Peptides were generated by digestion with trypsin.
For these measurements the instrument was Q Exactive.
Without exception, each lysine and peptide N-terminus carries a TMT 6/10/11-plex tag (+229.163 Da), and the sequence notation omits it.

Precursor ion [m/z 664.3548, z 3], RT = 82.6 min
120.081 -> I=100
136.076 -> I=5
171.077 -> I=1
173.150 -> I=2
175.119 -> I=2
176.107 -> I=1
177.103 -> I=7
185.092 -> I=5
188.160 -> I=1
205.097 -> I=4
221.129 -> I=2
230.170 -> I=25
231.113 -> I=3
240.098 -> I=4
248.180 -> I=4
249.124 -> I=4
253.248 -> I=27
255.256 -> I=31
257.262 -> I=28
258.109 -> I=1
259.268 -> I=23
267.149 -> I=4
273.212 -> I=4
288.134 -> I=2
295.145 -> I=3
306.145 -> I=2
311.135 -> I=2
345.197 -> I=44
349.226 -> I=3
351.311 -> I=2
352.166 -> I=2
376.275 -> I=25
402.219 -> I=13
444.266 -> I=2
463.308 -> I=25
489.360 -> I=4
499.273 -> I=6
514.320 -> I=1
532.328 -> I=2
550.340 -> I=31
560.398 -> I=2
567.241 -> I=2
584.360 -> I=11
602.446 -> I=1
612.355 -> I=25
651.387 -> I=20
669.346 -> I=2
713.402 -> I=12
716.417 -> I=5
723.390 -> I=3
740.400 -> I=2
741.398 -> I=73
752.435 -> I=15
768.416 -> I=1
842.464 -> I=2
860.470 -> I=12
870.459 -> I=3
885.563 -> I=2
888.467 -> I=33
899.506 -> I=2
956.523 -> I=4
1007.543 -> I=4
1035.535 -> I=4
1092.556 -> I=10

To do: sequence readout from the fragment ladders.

Precursor (3+) at m/z 664.3548: neutral mass 1990.043 Da.

Reading from the C-terminal end, the y series starts at water plus a proton (19.018):
y1 376.275: +357.257 = K(+229.16)
y2 463.308: +87.033 = S
y3 550.340: +87.032 = S
y4 651.387: +101.047 = T
y5 752.435: +101.048 = T
y6 899.506: +147.071 = F
y7 956.523: +57.017 = G
Going from the last y ion to the whole peptide (MH+): 1034.53 = an open gap

b ions read from the N-terminal end; the starting point is a proton (1.007):
b1 345.197: +344.190 = possibly D, after taking off the terminal +229.16
b2 402.219: +57.022 = G
b3 499.273: +97.054 = P
b4 612.355: +113.082 = L/I
b5 741.398: +129.043 = E
b6 888.467: +147.069 = F
b7 1035.535: +147.068 = F
b8 1092.556: +57.021 = G

That gives {344.190}GPLEFFGFTTSSK; these steps do not settle the rest. L is written for L/I.

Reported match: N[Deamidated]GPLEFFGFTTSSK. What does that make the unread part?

344.190: [TMT6plex]-N[Deamidated], 344.190 by calculation
The whole peptide comes to 1990.045 Da, against 1990.043 measured.

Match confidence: near certain, 99%
Fragment matches: 120.081 [imm(F)] | 177.103 [int FG-CO] | 205.097 [int FG] | 221.129 [int FT-CO] | 230.170 [tag ion] | 231.113 [int FT-H2O] | 249.124 [int FT] | 267.149 [int FF-CO] | 288.134 [int GFT-H2O] | 295.145 [int FF] | 306.145 [int GFT] | 345.197 [b1] | 352.166 [int FFG] | 376.275 [y1] | 402.219 [b2] | 463.308 [y2] | 499.273 [b3] | 532.328 [y3-H2O] | 550.340 [y3] | 584.360 [a4] | 612.355 [b4] | 651.387 [y4] | 713.402 [a5] | 723.390 [b5-H2O] | 741.398 [b5] | 752.435 [y5] | 860.470 [a6] | 870.459 [b6-H2O] | 888.467 [b6] | 899.506 [y6] | 956.523 [y7] | 1007.543 [a7] | 1035.535 [b7] | 1092.556 [b8]